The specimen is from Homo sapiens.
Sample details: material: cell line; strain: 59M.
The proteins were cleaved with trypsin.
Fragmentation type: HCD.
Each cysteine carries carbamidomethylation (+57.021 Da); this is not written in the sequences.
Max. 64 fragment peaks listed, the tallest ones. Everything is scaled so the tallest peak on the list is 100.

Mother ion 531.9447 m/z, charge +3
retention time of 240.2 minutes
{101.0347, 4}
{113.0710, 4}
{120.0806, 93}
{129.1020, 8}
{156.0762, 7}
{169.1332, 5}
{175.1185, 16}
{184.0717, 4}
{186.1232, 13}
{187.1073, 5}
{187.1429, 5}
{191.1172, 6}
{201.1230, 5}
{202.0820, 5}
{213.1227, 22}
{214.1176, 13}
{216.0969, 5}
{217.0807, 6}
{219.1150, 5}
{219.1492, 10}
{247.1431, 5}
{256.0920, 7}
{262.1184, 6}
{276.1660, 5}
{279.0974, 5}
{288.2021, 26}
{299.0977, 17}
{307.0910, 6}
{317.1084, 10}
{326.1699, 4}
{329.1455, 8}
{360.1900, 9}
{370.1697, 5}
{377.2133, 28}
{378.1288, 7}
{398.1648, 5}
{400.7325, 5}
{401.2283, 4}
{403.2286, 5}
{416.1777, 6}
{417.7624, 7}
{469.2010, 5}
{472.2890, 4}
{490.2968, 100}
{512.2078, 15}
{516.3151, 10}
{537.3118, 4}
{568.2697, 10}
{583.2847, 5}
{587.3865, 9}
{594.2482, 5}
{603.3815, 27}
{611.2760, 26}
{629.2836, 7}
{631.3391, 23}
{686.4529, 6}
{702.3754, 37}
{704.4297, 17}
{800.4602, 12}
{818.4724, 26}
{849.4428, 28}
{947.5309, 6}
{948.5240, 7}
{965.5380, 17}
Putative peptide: (+43.01)-GTDVNVFNTILTTR (very strong, 99%)
PTMs: carbamylation on the N-terminus
Formula: C68H112N20O24
Bonds covered: 12 of 13
From protein: Annexin A1 (ANXA1, P04083)
Species: Homo sapiens
Fragment ions:
b1 101.0347
F immonium 120.0806
y1 175.1185
b2-H2O 184.0717
int(VN-CO) 186.1232
b2 202.0820
int(VN) 214.1176
int(NT) 216.0969
int(TD) 217.0807
int(VF-CO) 219.1492
int(VF) 247.1431
int(FN) 262.1184
y2 276.1660
b3-H2O 299.0977
b3 317.1084
int(DVN) 329.1455
y3-NH3 360.1900
y3 377.2133
b4-H2O 398.1648
y7-H2O 2+ 400.7325
y7-NH3 2+ 401.2283
b4 416.1777
y4-H2O 472.2890
y4 490.2968
b5-H2O 512.2078
y5 603.3815
b6-H2O 611.2760
b6 629.2836
y6 704.4297
y7-H2O 800.4602
y7 818.4724
y8-H2O 947.5309
y8 965.5380